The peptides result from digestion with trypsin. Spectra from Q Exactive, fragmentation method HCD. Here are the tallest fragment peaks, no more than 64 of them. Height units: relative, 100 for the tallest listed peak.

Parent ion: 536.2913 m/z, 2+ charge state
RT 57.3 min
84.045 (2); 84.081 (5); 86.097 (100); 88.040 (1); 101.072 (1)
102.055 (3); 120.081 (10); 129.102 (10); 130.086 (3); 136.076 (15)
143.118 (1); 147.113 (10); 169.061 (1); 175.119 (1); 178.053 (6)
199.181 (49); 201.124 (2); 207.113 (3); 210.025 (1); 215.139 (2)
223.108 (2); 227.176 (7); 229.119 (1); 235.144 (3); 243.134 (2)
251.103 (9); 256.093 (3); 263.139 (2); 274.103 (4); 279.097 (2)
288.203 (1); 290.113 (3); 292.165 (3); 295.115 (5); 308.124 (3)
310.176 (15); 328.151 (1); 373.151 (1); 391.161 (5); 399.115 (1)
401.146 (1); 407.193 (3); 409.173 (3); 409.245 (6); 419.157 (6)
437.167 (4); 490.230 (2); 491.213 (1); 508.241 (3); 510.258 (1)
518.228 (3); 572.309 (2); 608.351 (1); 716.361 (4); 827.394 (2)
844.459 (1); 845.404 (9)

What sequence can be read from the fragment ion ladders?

At charge 2+, a precursor m/z of 536.2913 gives a neutral mass of 1070.568 Da.

y series, read from the C-terminus, beginning at water plus a proton (19.018):
y1 147.113: +128.095 = K
y2 310.176: +163.063 = Y
y3 409.245: +99.069 = V
y4 572.309: +163.064 = Y
y6 716.361: +144.052 = possibly G + S
y7 845.404: +129.043 = E
Last y -> MH+ (whole peptide): 226.17 = perhaps L/I + L/I

Reading, N- to C-terminus: [226.17]E[144.052]YVYK (unresolved stretches are given as masses).

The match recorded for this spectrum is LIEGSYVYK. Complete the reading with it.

The gap of 226.17 is LI, calculated 226.168.
The gap of 144.052 is GS, calculated 144.053.
Calculated mass 1070.565 Da; observed 1070.568 Da.

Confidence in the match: 99%
Ion assignments:
147.11  y_1+
310.18  y_2+
409.25  y_3+
572.31  y_4+
716.36  y_6+
845.40  y_7+
227.18  b_2+
129.10  y_1-H2O+
130.09  y_1-NH3+
292.17  y_2-H2O+
827.39  y_7-H2O+
199.18  a_2+
215.14  internal IE-CO
223.11  internal SY-CO
235.14  internal YV-CO
243.13  internal IE
251.10  internal SY
256.09  internal EGS-H2O
263.14  internal YV
274.10  internal EGS
290.11  internal GSY-H2O
308.12  internal GSY
407.19  internal GSYV
437.17  internal EGSY
84.05  Imm-E-H2O
84.08  Imm-K-NH3
86.10  Imm-L/I
102.06  Imm-E
136.08  Imm-Y